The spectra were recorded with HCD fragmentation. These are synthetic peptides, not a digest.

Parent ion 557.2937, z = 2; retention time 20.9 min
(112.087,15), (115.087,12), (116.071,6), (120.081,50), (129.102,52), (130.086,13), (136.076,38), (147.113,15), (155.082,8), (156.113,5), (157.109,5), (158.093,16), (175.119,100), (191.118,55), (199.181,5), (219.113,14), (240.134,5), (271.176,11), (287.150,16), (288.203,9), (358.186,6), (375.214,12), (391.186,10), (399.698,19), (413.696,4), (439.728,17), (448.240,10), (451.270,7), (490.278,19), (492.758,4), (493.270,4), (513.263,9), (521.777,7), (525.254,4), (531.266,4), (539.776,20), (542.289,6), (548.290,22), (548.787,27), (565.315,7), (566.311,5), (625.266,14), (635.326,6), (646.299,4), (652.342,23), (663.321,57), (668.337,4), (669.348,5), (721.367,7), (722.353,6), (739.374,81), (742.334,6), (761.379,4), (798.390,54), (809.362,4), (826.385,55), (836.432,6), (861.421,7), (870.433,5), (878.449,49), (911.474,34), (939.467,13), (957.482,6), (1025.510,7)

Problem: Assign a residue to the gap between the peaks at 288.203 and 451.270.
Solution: The match is tyrosine (Y): gap 163.067, residue mass 163.063.

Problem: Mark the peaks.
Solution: 175.12: y1 +R, 288.20: y2 +I, 451.27: y3 +Y, 565.32: y4 +N, 652.34: y5 +S, 739.37: y6 +S, 448.24: y7++ +R, 521.78: y8++ +F, 219.11: b2 +AF, 375.21: b3 +R, 663.32: b6 +SSN, 826.39: b7 +Y, 413.70: b7++, 939.47: b8 +I, 157.11: y1-H2O, 158.09: y1-NH3, 271.18: y2-NH3, 721.37: y6-H2O, 722.35: y6-NH3, 878.45: y7-NH3, 439.73: y7-NH3++, 1025.51: y8-NH3, 513.26: y8-NH3++, 358.19: b3-NH3, 531.27: b5-H2O, 646.30: b6-NH3, 809.36: b7-NH3, 191.12: a2, 635.33: a6, 798.39: a7, 911.47: a8, 548.29: precursor-H2O++, 112.09: imm R-NH3, 120.08: imm F, 136.08: imm Y, 548.79: precursor-H2O++ isotope

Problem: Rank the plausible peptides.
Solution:
#1 AFRSSNYIR (confidence 99%)

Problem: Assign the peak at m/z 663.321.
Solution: The signal at m/z 663.321 is annotated b6: the first 6 residues (AFRSSN), charge 1+.

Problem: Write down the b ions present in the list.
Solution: b2, b3, b6, b7 and b8.